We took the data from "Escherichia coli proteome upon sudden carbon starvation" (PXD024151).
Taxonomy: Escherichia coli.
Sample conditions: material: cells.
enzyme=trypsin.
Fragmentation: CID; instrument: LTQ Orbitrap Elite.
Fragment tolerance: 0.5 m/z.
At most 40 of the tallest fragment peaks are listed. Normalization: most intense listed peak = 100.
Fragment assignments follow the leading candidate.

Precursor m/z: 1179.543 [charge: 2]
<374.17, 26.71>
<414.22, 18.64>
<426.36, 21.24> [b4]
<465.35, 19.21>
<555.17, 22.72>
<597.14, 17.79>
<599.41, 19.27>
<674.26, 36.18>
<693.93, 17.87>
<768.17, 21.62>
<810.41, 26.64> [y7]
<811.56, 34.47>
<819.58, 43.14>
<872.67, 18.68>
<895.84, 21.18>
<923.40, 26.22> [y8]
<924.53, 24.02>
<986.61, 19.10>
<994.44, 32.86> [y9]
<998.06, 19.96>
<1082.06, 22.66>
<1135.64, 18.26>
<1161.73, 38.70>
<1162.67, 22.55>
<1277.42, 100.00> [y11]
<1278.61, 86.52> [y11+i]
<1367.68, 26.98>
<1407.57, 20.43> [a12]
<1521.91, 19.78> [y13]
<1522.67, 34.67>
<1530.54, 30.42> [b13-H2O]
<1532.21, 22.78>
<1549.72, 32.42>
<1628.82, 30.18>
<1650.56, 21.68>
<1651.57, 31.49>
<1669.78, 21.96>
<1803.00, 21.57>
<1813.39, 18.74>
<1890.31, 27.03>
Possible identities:
  (pyro)-QSVQTYFDEPWALTYANADR, probability 90%
Molecular formula: C107H148N26O35
Calculated mass: 2357.0600 Da
Backbone bonds with an ion: 6 of 19
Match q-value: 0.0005